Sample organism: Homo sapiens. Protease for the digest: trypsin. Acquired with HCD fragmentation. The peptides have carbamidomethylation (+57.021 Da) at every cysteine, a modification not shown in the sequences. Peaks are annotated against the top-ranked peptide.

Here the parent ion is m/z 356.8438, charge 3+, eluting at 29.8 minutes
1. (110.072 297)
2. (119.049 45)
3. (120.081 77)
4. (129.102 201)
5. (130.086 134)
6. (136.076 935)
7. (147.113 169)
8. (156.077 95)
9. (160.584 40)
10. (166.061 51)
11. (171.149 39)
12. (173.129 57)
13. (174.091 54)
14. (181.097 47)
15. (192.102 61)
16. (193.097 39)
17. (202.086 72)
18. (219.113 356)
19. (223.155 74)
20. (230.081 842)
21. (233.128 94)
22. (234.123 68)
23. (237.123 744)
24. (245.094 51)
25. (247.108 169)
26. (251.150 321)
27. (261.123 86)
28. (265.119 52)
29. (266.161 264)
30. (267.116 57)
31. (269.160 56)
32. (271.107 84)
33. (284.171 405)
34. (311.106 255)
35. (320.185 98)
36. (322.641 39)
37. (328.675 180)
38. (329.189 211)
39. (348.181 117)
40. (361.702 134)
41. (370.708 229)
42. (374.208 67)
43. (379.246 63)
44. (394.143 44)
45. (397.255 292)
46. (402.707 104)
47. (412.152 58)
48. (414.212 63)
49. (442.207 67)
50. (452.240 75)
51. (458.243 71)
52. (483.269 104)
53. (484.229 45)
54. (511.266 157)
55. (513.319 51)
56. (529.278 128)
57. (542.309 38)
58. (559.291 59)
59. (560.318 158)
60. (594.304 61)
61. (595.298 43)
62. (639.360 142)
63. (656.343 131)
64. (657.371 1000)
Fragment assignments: 147.113 y1+ +K, 284.171 y2+ +H, 397.255 y3+ +L, 560.318 y4+ +Y, 657.371 y5+ +P, 329.189 y5++, 402.707 y6++ +M[Oxidation], 265.119 b2+ +TY, 412.152 b3+ +M[Oxidation], 129.102 y1-H2O+, 130.086 y1-NH3+, 266.161 y2-H2O+, 379.246 y3-H2O+, 542.309 y4-H2O+, 370.708 y6-CH4SO++, 247.108 b2-H2O+, 394.143 b3-H2O+, 237.123 a2+, 223.155 LH-CO internal, 233.128 PY-CO internal, 245.094 M[Oxidation]P internal, 251.150 LH internal, 261.123 PY internal, 311.106 YM[Oxidation] internal, 374.208 PYL internal, 414.212 YLH internal, 511.266 PYLH internal, 110.072 imm(H), 136.076 imm(Y)
Match: TYM[Oxidation]PYLHK
Probability: 99%
Other contenders: -
Modifications: oxidation on M3
Molecular formula: C50H73N11O13S
Theoretical neutral mass: 1067.5110 Da
Share of listed intensity explained: 65%
Source protein: Beta-galactosidase-1-like protein 3 (GLB1L3, Q8NCI6)
Position in protein: 236-243
Organism: Homo sapiens
Stretches of unproven order: T1-Y2